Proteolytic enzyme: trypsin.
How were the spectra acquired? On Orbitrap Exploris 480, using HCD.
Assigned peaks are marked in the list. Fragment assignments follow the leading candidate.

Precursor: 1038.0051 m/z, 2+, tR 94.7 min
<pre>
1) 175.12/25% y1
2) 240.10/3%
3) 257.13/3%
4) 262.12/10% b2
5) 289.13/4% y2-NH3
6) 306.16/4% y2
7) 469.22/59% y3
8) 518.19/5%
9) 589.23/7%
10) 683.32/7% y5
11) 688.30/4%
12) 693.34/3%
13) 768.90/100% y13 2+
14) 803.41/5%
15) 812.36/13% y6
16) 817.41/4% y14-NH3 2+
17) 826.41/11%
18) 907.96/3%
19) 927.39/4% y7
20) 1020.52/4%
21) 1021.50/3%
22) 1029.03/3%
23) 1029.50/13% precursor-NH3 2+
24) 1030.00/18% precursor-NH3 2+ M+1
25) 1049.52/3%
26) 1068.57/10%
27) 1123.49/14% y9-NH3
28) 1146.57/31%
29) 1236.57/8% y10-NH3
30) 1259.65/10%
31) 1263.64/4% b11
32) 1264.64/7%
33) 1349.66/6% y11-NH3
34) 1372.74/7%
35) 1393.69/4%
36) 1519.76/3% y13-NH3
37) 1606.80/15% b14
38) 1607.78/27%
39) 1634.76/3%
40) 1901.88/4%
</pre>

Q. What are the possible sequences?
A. FNYNGLLIGRDEVDYMR (very high)

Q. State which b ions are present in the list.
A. b2, b11 and b14.

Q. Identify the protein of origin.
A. Phosphoribosylaminoimidazole carboxylase (732910, Q1HQ66), residues 153 to 169 (shared; other genes: 1).

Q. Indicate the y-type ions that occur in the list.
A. y1, y2, y3, y5, y6, y7 and y13.

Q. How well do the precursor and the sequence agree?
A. The deviation from the calculated m/z of 1038.0044 is +0.7 ppm.